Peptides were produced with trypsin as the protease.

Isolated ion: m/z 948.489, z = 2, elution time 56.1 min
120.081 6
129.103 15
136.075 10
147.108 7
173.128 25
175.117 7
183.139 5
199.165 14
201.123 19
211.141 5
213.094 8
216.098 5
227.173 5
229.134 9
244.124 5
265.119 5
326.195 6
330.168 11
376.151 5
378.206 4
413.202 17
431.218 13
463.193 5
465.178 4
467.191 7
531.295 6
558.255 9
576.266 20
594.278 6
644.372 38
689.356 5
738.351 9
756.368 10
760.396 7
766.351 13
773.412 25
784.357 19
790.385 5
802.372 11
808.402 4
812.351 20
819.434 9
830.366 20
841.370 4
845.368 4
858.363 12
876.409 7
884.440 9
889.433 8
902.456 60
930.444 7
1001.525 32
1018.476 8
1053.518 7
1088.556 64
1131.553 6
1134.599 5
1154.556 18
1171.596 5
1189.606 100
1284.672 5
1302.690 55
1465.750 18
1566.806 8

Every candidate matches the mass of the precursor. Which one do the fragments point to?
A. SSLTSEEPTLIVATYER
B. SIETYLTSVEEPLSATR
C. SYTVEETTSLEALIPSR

Answer: B

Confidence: good, 90%
Peak identities: {"y11": 1189.606, "y10": 1088.556, "y8": 902.456, "y12": 1302.690, "y6": 644.372, "y9": 1001.525, "a2": 173.128, "y7": 773.412, "b5-H2O": 576.266, "b2": 201.123, "y13": 1465.750, "b4-H2O": 413.202, "b4": 431.218, "b3": 330.168, "Y immonium": 136.075, "y8-H2O": 884.440, "y14": 1566.806, "y1": 175.117, "b5": 594.278, "int. TY": 265.119, "b6-H2O": 689.356, "y11-H2O": 1171.596, "y12-H2O": 1284.672, "b7": 808.402}